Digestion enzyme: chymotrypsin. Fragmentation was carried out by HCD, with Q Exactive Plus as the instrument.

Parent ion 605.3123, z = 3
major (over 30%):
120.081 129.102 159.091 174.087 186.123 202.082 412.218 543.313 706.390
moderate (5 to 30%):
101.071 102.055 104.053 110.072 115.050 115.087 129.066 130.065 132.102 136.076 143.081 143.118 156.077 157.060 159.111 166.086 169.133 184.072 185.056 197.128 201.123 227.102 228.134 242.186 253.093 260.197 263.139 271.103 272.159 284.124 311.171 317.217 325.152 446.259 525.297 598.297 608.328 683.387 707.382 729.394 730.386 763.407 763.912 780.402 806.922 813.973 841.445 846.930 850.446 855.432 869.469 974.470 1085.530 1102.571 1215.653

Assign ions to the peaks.
102.055 (E immonium); 104.053 (M immonium); 132.102 (y1); 159.091 (W immonium); 159.111 (y3++); 169.133 (int PV-CO); 174.087 (a2); 184.072 (b2-H2O); 185.056 (b2-NH3); 186.123 (int GK); 197.128 (int PV); 202.082 (b2); 227.102 (int PE); 242.186 (y2-H2O); 260.197 (y2); 271.103 (b3-H2O); 272.159 (y5++); 284.124 (int PEG); 311.171 (int NPV); 317.217 (y3); 412.218 (b8-NH3++); 446.259 (y4); 525.297 (y5-H2O); 543.313 (y5); 608.328 (y10++); 683.387 (int PVLKNM); 706.390 (y12++); 729.394 (y6); 763.407 (y13++); 763.912 (y13++ 13C); 806.922 (y14++); 841.445 (y15-H2O++); 850.446 (y15++); 974.470 (y8); 1085.530 (b10); 1102.571 (y9); 1215.653 (y10)

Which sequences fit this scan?
NSSNPVLKNMWPEGKL - almost certain

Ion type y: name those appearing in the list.
y1, y2, y3, y4, y5, y6, y8, y9, y10, y12, y13, y14 and y15.

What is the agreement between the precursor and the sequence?
The expected m/z is 605.3137, making the error -2.3 ppm.

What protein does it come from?
Unconventional myosin-Id (MYO1D, O94832), residues 537 to 552.

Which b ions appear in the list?
b2 and b10.